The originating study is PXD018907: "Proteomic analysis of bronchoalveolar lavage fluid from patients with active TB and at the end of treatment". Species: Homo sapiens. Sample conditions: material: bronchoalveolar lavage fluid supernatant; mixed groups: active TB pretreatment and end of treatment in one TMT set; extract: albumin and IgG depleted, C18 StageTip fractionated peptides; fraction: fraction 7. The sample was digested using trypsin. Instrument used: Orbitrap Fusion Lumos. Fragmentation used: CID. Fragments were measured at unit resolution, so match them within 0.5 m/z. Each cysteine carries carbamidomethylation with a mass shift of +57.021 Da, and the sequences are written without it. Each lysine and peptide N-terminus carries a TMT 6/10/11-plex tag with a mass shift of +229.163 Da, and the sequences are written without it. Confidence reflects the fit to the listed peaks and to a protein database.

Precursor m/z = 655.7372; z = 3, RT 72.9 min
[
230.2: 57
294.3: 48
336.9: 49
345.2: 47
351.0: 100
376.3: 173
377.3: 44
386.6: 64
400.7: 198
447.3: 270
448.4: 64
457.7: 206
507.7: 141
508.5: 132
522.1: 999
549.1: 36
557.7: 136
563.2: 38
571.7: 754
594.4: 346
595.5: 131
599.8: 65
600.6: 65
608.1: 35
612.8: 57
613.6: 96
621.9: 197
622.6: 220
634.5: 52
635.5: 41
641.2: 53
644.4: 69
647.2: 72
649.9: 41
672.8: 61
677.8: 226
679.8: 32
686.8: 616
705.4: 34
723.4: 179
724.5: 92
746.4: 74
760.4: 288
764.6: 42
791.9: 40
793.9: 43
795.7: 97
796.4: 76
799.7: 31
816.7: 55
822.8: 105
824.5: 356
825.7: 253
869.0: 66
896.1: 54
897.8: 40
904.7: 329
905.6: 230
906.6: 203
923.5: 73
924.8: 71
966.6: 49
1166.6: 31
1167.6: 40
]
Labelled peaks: 294.3 = b1++ | 351.0 = b2++ | 376.3 = y1+ | 377.3 = y1+ M+1 | 400.7 = b3++ | 447.3 = y2+ | 448.4 = y2+ M+1 | 457.7 = b4++ | 522.1 = b5++ | 571.7 = b6++ | 594.4 = y3+ | 595.5 = y3+ M+1 | 621.9 = b7++ | 686.8 = b8++ | 705.4 = y4-H2O+ | 723.4 = y4+ | 724.5 = y4+ M+1 | 760.4 = b9++ | 795.7 = b10++ | 799.7 = b3+ | 824.5 = y5+ | 923.5 = y6+ | 1166.6 = y8+
Top hit: KLVNEVTEFAK
P(correct): 99%
Competing matches: none
Modifications: only the fixed ones
Chemical formula: C82[13C]12H156N17[15N]3O24
Monoisotopic mass: 1964.1915 Da
Error: -0.9 ppm
Bond coverage: 10 of 10
Protein match: Albumin (ALB, P02768)
Cleavage: one end was not made by the enzyme